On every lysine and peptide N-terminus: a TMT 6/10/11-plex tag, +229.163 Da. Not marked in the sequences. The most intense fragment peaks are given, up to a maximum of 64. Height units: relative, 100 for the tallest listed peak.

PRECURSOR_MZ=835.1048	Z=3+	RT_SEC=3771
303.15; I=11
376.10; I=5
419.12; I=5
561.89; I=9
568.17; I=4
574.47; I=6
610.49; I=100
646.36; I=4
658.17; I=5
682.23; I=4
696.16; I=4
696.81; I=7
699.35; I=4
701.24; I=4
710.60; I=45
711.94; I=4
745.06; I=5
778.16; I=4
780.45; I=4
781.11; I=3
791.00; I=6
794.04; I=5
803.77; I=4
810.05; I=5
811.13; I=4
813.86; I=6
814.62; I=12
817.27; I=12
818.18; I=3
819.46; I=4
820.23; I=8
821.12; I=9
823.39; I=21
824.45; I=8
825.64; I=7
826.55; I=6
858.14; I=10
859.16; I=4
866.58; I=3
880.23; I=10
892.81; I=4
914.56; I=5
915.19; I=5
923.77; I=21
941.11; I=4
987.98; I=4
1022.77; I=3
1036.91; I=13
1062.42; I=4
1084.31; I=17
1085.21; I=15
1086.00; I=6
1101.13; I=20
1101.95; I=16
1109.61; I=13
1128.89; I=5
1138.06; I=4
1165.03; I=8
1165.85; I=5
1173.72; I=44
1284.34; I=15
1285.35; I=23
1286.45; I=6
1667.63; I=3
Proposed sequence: no confident match
Precursor neutral mass: 2502.293 Da

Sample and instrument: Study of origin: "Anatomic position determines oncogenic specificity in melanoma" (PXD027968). The biological source of the sample is Homo sapiens. Sample details: strain: WM3918; material: melanoma cells; genotype: CRKL overexpression; extract: anti-V5 immunoprecipitation; multiplexed groups: V5-tagged CRKL bait (6 replicates) and untagged CRKL control (5 replicates). Digestion enzyme: trypsin. Instrument = Orbitrap Fusion Lumos; fragmentation = CID. Fragments were measured at unit resolution, so match them within 0.5 m/z.